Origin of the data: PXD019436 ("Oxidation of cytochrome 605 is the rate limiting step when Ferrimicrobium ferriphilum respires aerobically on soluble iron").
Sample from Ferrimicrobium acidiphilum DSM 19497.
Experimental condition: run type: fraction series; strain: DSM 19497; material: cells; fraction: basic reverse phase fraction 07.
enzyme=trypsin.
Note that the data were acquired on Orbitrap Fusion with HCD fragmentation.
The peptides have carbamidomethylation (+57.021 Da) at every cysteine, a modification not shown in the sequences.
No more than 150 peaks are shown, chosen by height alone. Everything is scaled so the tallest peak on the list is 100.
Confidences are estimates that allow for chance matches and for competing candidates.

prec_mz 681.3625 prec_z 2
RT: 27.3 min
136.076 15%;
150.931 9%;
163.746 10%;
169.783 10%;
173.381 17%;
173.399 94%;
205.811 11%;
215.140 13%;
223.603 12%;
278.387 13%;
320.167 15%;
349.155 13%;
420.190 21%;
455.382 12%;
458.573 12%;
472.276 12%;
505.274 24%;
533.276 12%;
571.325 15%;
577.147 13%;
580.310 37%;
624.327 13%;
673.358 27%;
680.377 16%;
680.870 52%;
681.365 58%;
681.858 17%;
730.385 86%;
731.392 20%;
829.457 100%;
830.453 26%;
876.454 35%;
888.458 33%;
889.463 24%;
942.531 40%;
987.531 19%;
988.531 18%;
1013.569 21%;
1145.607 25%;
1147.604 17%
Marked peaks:
673.358,y(7)
730.385,y(8)
829.457,y(9)
942.531,y(10)
1013.569,y(11)
571.325,y(12)++
349.155,b(3)
420.190,b(4)
533.276,b(5)
681.365,parent++
136.076,imm(Y)
731.392,y(8) iso1
Best hit: YGQAIVGGAEAAVR, fairly high, 90%
Modified residues: none
Calculated mass: 1360.7099 Da
Error: +0.4 ppm
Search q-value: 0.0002
Protein's organism: Ferrimicrobium acidiphilum
Neutral mass: 1360.710 Da
Order taken from the database: Y1-G2, G8-R14